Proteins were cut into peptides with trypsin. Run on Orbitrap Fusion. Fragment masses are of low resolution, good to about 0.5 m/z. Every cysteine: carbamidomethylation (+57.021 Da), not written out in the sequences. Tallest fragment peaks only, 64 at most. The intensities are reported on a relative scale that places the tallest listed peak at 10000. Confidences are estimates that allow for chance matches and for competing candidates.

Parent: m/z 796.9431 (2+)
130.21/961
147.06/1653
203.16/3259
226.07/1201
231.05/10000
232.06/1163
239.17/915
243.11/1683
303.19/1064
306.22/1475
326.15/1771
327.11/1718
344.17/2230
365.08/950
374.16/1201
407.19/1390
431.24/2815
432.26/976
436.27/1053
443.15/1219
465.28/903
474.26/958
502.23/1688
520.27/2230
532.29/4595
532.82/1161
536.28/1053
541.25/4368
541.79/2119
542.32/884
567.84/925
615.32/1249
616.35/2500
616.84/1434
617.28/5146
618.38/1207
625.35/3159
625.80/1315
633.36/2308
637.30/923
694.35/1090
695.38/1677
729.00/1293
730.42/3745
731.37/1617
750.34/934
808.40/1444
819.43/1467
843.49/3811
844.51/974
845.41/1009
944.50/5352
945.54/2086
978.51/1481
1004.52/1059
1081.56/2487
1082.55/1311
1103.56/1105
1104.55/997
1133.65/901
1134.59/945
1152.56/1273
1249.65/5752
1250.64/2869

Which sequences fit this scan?
TEIPAHTILWGAGVK
Est. probability: 99%

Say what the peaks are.
147.06 [y1], 203.16 [a2], 231.05 [b2], 303.19 [y3], 326.15 [b3-H2O], 344.17 [b3], 374.16 [y4], 431.24 [y5], 432.26 [y5 13C], 532.29 [y10-H2O(2+)], 541.25 [y10(2+)], 617.28 [y6], 618.38 [y6 13C], 625.35 [y12(2+)], 730.42 [y7], 731.37 [y7 13C], 750.34 [b7], 843.49 [y8], 844.51 [y8 13C], 845.41 [b8-H2O], 944.50 [y9], 945.54 [y9 13C], 1081.56 [y10], 1082.55 [y10 13C], 1134.59 [y11-H2O or a10], 1152.56 [y11], 1249.65 [y12], 1250.64 [y12 13C]